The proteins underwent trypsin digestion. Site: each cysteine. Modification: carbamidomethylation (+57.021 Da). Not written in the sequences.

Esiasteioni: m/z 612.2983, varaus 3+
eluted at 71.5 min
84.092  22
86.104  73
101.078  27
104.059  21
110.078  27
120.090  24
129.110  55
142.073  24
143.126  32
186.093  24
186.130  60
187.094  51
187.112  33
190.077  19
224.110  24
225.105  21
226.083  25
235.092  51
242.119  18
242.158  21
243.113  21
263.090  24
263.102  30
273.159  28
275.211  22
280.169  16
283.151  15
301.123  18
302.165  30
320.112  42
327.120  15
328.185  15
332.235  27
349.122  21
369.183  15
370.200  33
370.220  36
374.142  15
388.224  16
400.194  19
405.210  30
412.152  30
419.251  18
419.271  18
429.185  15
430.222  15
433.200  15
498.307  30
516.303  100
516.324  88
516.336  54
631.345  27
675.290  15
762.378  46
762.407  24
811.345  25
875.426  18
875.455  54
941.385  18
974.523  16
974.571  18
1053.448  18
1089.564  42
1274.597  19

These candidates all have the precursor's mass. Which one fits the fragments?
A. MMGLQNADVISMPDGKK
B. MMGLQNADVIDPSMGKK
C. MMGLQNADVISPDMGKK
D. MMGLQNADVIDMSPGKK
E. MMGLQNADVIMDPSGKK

E
b and y ions with a match: 11 for A, 11 for B, 11 for C, 12 for D and 14 for E.

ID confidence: 99%
Peaks accounted for:
275.211: y2
332.235: y3
419.271: y4
516.324: y5
631.345: y6
762.378: y7
875.455: y8
974.523: y9
1089.564: y10
1274.597: y12
263.090: b2
320.112: b3
433.200: b4
675.290: b6
498.307: y5-H2O
235.092: a2
242.119: internal-PSG
273.159: internal-SGK
328.185: internal-DVI
430.222: internal-MGLQ